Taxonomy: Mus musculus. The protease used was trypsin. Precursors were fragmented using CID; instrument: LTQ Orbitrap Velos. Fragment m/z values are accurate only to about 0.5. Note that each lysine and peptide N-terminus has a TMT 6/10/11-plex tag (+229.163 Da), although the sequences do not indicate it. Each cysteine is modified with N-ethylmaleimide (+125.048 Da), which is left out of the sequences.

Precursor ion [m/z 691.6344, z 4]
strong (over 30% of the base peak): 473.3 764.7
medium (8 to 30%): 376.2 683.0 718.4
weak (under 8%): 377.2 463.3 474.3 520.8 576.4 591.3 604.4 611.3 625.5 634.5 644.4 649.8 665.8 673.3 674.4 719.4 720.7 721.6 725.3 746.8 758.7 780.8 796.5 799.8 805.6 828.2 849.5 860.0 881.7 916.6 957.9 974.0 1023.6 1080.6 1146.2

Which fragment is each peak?
376.2	y_1 +K
473.3	y_2 +P
604.4	y_3 +M
718.4	y_4 +N
860.0	b_12²⁺
916.6	b_13²⁺ +L
974.0	b_14²⁺ +D
1023.6	b_15²⁺ +V
1080.6	b_16²⁺ +N
1146.2	b_17²⁺ +M
474.3	y_2 iso1
719.4	y_4 iso1

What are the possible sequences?
1) FSMPSLKGEGPELDVNMPK (99%)